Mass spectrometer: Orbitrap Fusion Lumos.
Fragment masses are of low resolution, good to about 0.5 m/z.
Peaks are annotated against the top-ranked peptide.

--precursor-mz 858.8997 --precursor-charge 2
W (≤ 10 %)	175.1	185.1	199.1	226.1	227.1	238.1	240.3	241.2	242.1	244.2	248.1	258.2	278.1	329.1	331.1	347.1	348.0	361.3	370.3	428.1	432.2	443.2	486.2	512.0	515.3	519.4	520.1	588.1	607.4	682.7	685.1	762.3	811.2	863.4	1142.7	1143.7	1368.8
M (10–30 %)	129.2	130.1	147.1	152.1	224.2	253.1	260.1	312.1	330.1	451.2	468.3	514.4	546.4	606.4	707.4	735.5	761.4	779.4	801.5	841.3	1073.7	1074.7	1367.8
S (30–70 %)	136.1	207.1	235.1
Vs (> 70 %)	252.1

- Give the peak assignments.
  y1 at 147.1, y2 at 260.1, y3 at 361.3, y4 at 432.2, y5 at 519.4, y6 at 606.4, y7 at 735.5, y8 at 863.4, y10 at 1073.7, b2 at 252.1, b7^2 at 428.1, y1-18 at 129.2, y11-98 at 1142.7, y13-98 at 1367.8, b2-17 at 235.1, b5-98 at 546.4, a2 at 224.2, y10 iso1 at 1074.7

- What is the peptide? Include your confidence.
  HNPQS(ph)PLQESSATLK (prob. 99%)

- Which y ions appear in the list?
  y1, y2, y3, y4, y5, y6, y7, y8 and y10.

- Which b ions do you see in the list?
  b2 and b7.